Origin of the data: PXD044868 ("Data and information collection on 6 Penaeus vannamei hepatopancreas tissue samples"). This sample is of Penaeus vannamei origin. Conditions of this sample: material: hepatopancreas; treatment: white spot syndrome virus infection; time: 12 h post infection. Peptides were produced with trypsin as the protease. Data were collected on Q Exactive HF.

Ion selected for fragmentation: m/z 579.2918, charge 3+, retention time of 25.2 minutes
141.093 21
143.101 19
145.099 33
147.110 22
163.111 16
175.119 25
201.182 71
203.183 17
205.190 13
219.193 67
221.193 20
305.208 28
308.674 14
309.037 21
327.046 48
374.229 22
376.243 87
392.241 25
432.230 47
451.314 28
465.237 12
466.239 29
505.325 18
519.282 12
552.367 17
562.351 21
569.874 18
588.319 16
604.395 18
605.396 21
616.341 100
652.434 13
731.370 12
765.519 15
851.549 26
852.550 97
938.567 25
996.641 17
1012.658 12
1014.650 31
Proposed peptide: [iTRAQ8plex]-APDC[Carbamidomethyl]TGVDPGTSVR
Conf.: 85%
Calculated mass: 1734.8514 Da | Cleavages seen: 6 of 13 | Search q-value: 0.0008 | Source protein: Peritrophin-44-like protein (C7M84_008577, A0A3R7P1R8) | Location: 24-37 | Species: Penaeus vannamei | Neutral mass: 1734.854 Da | Specificity: one end was not made by the enzyme | Order not fixed by the main ion series: P2-D3, C4-V7, G10-V13
Fragment assignments: 175.119 y1; 308.674 y6^2; 376.243 b1; 519.282 y5; 588.319 b3; 616.341 y6; 731.370 y7